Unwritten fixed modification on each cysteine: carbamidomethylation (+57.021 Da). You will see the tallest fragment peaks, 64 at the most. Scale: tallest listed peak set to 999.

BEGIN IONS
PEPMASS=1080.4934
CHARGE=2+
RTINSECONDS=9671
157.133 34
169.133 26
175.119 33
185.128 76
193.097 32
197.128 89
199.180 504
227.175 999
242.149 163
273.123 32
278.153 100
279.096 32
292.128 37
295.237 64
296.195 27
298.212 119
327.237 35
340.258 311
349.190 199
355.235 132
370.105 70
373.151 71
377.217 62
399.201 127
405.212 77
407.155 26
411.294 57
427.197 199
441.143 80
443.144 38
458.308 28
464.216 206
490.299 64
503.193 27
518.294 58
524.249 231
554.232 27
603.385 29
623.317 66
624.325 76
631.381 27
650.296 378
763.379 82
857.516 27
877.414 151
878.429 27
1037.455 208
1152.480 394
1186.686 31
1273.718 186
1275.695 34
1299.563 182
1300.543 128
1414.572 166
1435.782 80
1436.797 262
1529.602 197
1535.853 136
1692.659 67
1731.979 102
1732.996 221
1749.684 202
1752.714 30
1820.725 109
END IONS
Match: LLLAGYDDFN[+0.9840]CNIWDAMK - 99%
Formula: C97H142N22O30S2 | Monoisotopic mass: 2158.9704 Da | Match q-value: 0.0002 | From protein: Guanine nucleotide-binding protein G(I)/G(S)/G(T) subunit beta-2 (Gnb2, P62880) | Residues: 284-301 | Species: Mus musculus | Neutral mass: 2158.972 Da
Marked peaks:
227.175,b2
199.180,a2
1152.480,y9
650.296,y5
340.258,b3
1037.455,y8
464.216,y4
1749.684,y14
349.190,y3
1529.602,y12
1414.572,y11
242.149,LAG internal
355.235,LLAG internal
298.212,LLA internal
1820.725,y15
278.153,y2
763.379,y6
405.212,LAGY internal
185.128,LA internal
373.151,WDA internal
1692.659,y13
411.294,b4
292.128,AGY internal
157.133,LA-CO internal
279.096,YD internal
603.385,a6
631.381,b6
503.193,N[+0.9840]CNI internal
407.155,AGYD internal

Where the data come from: The biological source of the sample is Mus musculus. Recorded for this sample: material: whole brain lysate immunoprecipitate; treatment: anti-Gαo IP, GDP; dose: 100 µM nucleotide; extract: gel plug in-gel tryptic digest. The digestion used trypsin. Instrument and fragmentation method: Q Exactive Plus, HCD.